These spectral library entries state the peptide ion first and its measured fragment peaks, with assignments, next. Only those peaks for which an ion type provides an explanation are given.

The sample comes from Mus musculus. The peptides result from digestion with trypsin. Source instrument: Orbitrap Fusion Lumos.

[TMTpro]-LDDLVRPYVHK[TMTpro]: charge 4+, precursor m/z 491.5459
1347.794/100 <a(9)>,
451.319/90 <y(1)>,
1276.721/60 <b(8)>,
110.071/58 <imm H>,
1248.726/56 <a(8)>,
648.352/51 <b(3)>,
1375.789/35 <b(9)>,
305.214/32 <tag ion>,
1016.605/31 <b(6)>,
294.693/31 <y(2) 2+>,
1545.869/31 <y(10)>,
588.378/26 <y(2)>,
505.330/23 <a(2)>,
533.325/20 <b(2)>,
418.298/15 <b(1)>,
761.435/14 <b(4)>,
947.561/13 <y(5)>,
1315.814/13 <y(8)>,
715.925/8 <y(9) 2+>,
1086.638/7 <y(6)-NH3>,
1512.848/7 <b(10)>,
601.869/7 <y(7) 2+>,
136.075/7 <imm Y>,
860.498/7 <b(5)>,
261.123/7 <internal PY>,
233.128/5 <internal PY-CO>,
999.576/4 <b(6)-NH3>,
1484.845/4 <a(10)>,
1103.662/4 <y(6)>,
1113.658/4 <b(7)>,
390.303/4 <a(1)>,
369.260/4 <internal LVR>
Chance of being right: 99%